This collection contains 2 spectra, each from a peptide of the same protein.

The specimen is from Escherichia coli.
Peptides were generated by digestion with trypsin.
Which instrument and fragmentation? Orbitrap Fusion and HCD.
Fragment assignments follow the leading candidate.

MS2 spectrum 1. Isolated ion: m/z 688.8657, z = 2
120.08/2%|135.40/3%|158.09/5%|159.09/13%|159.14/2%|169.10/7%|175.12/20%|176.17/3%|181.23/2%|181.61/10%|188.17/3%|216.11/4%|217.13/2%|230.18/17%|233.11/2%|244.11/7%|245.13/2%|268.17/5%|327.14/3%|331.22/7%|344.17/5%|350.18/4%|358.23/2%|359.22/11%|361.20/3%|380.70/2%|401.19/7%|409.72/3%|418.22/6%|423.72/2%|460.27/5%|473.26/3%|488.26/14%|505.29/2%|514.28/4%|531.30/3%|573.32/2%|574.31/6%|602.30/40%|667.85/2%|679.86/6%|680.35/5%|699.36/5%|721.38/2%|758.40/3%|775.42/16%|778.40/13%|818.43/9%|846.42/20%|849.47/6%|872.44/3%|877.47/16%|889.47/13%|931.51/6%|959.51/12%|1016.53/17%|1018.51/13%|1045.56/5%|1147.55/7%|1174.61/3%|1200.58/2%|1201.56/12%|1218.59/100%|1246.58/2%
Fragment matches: 175.12 y(1), 361.20 y(2), 418.22 y(3), 531.30 y(4), 775.42 y(6), 889.47 y(7), 1018.51 y(8), 359.22 b(1), 488.26 b(2), 602.30 b(3), 699.36 b(4), 846.42 b(5), 959.51 b(6), 1016.53 b(7), 158.09 y(1)-NH3, 344.17 y(2)-NH3, 401.19 y(3)-NH3, 514.28 y(4)-NH3, 758.40 y(6)-NH3, 872.44 y(7)-NH3, 331.22 a(1), 460.27 a(2), 574.31 a(3), 818.43 a(5), 931.51 a(6), 679.86 p-H2O++, 680.35 p-NH3++, 216.11 GW-CO internal, 217.13 PF-CO internal, 244.11 GW internal, 245.13 PF internal, 120.08 imm(F), 159.09 imm(W)
Sequence: [TMT6plex]-EENPFLGWR (prob. 0.99)

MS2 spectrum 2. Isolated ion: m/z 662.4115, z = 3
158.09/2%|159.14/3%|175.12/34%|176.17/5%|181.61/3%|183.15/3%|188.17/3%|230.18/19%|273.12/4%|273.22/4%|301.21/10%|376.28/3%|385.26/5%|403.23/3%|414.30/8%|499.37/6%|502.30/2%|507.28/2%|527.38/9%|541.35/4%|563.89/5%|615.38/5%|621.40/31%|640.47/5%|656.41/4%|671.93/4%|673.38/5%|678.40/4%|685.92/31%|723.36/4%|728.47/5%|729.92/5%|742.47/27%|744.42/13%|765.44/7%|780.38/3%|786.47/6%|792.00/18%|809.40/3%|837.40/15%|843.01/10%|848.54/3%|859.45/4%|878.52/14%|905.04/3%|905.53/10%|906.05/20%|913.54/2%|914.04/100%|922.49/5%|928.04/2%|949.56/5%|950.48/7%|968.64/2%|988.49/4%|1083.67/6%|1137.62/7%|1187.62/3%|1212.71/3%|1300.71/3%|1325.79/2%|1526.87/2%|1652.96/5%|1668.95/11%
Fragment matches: 175.12 y(1), 403.23 y(3), 502.30 y(4), 615.38 y(5), 744.42 y(6), 859.45 y(7), 988.49 y(8), 673.38 y(9)++, 729.92 y(10)++, 786.47 y(11)++, 843.01 y(12)++, 301.21 b(1), 414.30 b(2), 527.38 b(3), 640.47 b(4), 499.37 b(5)++, 563.89 b(6)++, 621.40 b(7)++, 685.92 b(8)++, 742.47 b(9)++, 792.00 b(10)++, 848.54 b(11)++, 906.05 b(12)++, 158.09 y(1)-NH3, 273.12 y(2)-NH3, 656.41 p-H2O+++
Sequence: [TMT6plex]-ALLLK[TMT6plex]EDEIVIDR (prob. 0.99)

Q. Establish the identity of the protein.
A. Phosphoenolpyruvate-protein phosphotransferase (ptsI, P08839).

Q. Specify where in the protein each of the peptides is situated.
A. ALLLKEDEIVIDR (16-28), EENPFLGWR (350-358).

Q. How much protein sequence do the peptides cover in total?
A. Residues covered: 22; residues in the protein: 575; coverage: 4%.